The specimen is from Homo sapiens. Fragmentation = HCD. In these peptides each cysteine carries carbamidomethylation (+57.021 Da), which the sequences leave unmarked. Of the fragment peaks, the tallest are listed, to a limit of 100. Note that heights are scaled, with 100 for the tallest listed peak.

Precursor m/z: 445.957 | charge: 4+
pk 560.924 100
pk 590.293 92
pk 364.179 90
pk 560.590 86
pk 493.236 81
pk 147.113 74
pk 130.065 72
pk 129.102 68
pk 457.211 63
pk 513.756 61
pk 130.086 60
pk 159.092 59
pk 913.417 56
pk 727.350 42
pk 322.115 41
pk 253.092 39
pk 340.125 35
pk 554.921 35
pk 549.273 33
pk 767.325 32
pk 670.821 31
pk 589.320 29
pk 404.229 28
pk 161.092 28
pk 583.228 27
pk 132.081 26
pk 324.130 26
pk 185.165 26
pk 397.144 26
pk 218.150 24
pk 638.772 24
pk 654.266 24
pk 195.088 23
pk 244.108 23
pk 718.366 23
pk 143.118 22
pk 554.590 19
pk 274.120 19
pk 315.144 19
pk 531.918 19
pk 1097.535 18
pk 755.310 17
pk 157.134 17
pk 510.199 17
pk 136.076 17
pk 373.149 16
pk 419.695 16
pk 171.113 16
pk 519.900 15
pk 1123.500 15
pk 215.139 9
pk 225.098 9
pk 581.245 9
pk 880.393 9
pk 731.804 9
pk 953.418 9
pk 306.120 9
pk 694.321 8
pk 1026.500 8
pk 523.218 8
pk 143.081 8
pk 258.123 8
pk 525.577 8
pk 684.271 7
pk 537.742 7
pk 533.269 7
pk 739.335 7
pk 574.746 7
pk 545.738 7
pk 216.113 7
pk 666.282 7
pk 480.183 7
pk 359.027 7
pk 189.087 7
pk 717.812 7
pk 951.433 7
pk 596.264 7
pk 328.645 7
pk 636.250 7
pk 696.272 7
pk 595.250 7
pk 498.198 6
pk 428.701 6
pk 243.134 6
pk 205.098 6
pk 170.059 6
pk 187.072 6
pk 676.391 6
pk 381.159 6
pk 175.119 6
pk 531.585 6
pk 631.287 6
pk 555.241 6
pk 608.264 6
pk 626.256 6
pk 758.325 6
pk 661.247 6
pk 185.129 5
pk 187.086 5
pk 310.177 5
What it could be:
1. TSDHGWALGEHGEWAK - firm, 99%
Mods: none | Elemental formula: C79H109N23O25 | Calculated mass: 1779.7965 Da | Matched intensity: 69% | Cleavages seen: 15 of 15 | Protein: Iduronate 2-sulfatase (IDS, P22304) | Protein positions: 332-347 | Species: Homo sapiens | Observed mass: 1779.799 Da
What each peak is:
mz,ion
147.113,y1
218.150,y2
404.229,y3
533.269,y4
590.293,y5
727.350,y6
364.179,y6 2+
428.701,y7 2+
913.417,y8
457.211,y8 2+
1026.500,y9
513.756,y9 2+
1097.535,y10
549.273,y10 2+
670.821,y12 2+
493.236,y13 3+
531.585,y14 3+
560.590,y15 3+
189.087,b2
498.198,b5
684.271,b6
755.310,b7
596.264,b11 2+
129.102,y1-H2O
130.086,y1-NH3
419.695,y7-H2O 2+
480.183,b5-H2O
161.092,a2
143.118,internal LG-CO
157.134,internal AL-CO
171.113,internal LG
185.129,internal AL
187.072,internal GE
195.088,internal HG
216.113,internal GW-CO
225.098,internal DH-CO
244.108,internal GW
253.092,internal DH
258.123,internal WA
306.120,internal GEH-H2O
315.144,internal GWA
322.115,internal SDH-H2O
324.130,internal GEH
340.125,internal SDH
373.149,internal GEW
397.144,internal SDHG
159.092,imm. W
560.924,y15 3+ iso1